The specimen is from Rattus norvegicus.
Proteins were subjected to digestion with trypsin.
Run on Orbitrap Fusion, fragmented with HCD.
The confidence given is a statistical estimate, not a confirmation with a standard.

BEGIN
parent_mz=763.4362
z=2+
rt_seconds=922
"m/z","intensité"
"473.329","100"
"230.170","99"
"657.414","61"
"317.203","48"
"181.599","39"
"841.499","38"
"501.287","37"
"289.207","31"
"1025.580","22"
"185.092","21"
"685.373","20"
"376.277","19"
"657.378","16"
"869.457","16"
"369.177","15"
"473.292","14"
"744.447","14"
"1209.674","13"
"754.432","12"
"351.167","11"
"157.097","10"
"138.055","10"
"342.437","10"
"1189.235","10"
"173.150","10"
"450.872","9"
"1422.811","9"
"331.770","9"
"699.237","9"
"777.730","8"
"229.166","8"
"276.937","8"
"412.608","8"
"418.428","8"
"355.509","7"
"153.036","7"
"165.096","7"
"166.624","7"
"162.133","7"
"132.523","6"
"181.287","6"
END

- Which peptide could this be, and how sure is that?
  (tmt)-SPSPSPSPSPK(tmt)
Match probability: 99%

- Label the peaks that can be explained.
  y1 (376.277) | y2 (473.329) | y4 (657.414) | y5 (744.447) | y6 (841.499) | y8 (1025.580) | y10 (1209.674) | b1 (317.203) | b3 (501.287) | b5 (685.373) | b7 (869.457) | a1 (289.207) | a3 (473.292) | a5 (657.378) | prec-H2O++ (754.432) | internal PS-CO (157.097) | internal PS (185.092) | internal PSPS (369.177) | whole tag (230.170)

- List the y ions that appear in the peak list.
  y1, y2, y4, y5, y6, y8 and y10.

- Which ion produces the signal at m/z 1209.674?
  m/z 1209.674: y10, the last 10 residues (PSPSPSPSPK), charge 1+.

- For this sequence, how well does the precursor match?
  The expected m/z is 763.4350, making the error +1.6 ppm.